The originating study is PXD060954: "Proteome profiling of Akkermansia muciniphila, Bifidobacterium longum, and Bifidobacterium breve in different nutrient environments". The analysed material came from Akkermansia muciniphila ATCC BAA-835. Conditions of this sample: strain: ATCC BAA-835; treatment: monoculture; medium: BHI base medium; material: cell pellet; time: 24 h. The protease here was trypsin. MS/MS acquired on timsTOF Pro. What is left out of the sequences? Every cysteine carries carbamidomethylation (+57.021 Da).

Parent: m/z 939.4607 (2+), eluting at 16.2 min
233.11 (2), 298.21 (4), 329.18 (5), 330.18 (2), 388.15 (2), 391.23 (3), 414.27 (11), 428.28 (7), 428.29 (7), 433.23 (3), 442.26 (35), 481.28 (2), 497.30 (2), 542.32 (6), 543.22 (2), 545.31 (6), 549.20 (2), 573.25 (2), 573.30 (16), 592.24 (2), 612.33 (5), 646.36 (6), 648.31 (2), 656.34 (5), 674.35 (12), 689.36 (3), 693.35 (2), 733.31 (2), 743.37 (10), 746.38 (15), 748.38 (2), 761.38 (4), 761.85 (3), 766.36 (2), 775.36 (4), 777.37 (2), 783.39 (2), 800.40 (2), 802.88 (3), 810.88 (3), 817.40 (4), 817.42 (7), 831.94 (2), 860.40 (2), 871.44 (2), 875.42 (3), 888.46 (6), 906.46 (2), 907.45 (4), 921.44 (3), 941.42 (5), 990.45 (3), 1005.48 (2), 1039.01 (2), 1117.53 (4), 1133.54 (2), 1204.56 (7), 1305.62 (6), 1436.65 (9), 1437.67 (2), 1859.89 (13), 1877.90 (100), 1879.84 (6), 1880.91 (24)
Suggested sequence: SGIAIMTSGGDAAGM[Oxidation]NPAIK, very high
PTMs: oxidation on M15
Formula: C77H132N22O28S2
Calculated monoisotopic mass: 1876.9023 Da
Error: +2.4 ppm
Explained intensity: 71%
Cleavages seen: 13 of 19
Protein's organism: Akkermansia muciniphila
Neutral mass: 1876.907 Da
Order not shown by the fragments: S1-I3, P17-K20
Peak annotations: 298.21 is int(IAI), 329.18 is b4, 414.27 is a5, 428.29 is y4, 442.26 is b5, 542.32 is y5, 545.31 is a6, 573.30 is b6, 646.36 is a7, 656.34 is b7-H2O, 674.35 is b7, 689.36 is y6, 743.37 is b8-H2O, 746.38 is y7, 761.38 is b8, 766.36 is y16-H2O^2, 775.36 is y16^2, 800.40 is b9-H2O, 810.88 is y17^2, 817.42 is y8, 871.44 is y9-NH3, 875.42 is b10, 888.46 is y9, 907.45 is p-CH4SO^2, 990.45 is b11, 1117.53 is y12, 1204.56 is y13, 1305.62 is y14, 1436.65 is y15, 1877.90 is p